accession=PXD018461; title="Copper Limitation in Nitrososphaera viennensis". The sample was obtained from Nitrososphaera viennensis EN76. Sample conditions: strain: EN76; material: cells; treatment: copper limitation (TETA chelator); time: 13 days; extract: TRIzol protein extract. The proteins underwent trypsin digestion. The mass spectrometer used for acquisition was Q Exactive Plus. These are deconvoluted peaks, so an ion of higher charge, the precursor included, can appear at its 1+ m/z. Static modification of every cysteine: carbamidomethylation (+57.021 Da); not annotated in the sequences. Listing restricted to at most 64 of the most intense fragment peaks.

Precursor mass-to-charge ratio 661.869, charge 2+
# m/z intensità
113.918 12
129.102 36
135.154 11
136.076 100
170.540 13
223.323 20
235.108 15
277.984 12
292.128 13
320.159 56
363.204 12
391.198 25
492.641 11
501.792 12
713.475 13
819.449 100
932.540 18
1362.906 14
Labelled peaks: 819.45 [y8], 932.54 [y9 +I], 320.16 [b3 +VGY], 391.20 [b4 +A], 129.10 [a2], 363.20 [a4], 235.11 [int. YA], 292.13 [int. GYA], 136.08 [Imm-Y]
Suggested sequence: VGYAIASADSIKK (fairly high)
Modified residues: none | Elemental formula: C59H99N15O19 | Monoisotopic mass: 1321.7242 Da | Bonds covered: 3 of 12 | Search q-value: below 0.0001 | Taxon: Nitrososphaera viennensis | Order taken from the database: V1-Y3, A6-K13